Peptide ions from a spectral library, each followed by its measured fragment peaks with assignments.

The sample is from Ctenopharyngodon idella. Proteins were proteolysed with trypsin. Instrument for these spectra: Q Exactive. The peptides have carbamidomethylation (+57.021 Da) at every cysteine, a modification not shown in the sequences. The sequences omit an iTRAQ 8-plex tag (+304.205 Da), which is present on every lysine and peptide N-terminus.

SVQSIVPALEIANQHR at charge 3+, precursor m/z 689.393
101.0711,76 "imm(Q)"
104.0530,449
110.0710,305 "imm(H)"
128.1432,136
136.0756,104
141.1015,480 "internal-PA-CO"
143.1010,130
147.1075,113
158.1081,140
166.1010,419
169.0966,690 "internal-PA"
174.1302,92
175.1186,351 "y1+"
177.1163,129
198.0868,91
201.1810,153
259.0930,108
261.1001,86
282.1806,111 "internal-PAL"
310.1883,103
344.6987,403
353.7037,102
392.2422,318 "b1+"
403.2126,200
411.2216,113 "internal-PALE"
451.3135,90
473.2937,94 "b2-H2O+"
491.3087,322 "b2+"
547.2923,87
619.3701,500 "b3+"
625.3134,433 "y5+"
675.4251,100
678.4116,89
706.3998,574 "b4+"
738.3956,330 "y6+"
801.4676,271 "b5-H2O+"
819.4828,582 "b5+"
867.4333,310 "y7+"
918.5468,389 "b6+"
980.5137,327 "y8+"
1051.5616,99 "y9+"
1052.5614,109 "y9+ M+1"
1148.6136,1000 "y10+"
1150.5978,262
1577.4395,116
Certainty: high